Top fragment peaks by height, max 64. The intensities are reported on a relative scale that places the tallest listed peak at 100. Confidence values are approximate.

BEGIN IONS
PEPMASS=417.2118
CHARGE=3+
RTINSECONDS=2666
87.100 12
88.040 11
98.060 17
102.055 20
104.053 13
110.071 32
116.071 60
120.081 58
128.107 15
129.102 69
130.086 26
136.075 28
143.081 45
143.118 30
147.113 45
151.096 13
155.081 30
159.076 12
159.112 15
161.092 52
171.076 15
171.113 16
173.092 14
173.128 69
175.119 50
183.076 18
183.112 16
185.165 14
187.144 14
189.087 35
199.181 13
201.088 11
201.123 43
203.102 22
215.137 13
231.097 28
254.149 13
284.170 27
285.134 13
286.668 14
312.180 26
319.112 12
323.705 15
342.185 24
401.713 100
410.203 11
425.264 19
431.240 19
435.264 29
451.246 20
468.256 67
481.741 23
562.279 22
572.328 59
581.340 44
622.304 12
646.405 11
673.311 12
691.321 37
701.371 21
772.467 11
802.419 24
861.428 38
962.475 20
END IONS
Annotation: 102.055 Imm-E, 104.053 Imm-M, 110.071 Imm-H, 120.081 Imm-F, 129.102 y1-H2O, 130.086 y1-NH3, 147.113 y1, 161.092 a2, 171.076 b2-H2O, 189.087 b2, 284.170 y2, 431.240 y3, 481.741 y8++, 562.279 y4, 673.311 y5-H2O, 691.321 y5, 861.428 y7, 962.475 y8
Peptide: STVTGIEMFHK
Probability correct: 99%
Alternative assignments: none
PTMs: none
Chemical formula: C55H88N14O17S
Calculated mass: 1248.6173 Da
Precursor mass error: -2.9 ppm
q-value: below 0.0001
Protein's organism: Nasonia vitripennis
Observed mass: 1248.614 Da
Order not fixed by the main ion series: S1-T2, G5-I6

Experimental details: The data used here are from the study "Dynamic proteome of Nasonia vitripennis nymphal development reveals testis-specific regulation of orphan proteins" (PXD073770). The sample was sourced from Nasonia vitripennis. The digestion used trypsin. Run on Q Exactive HF.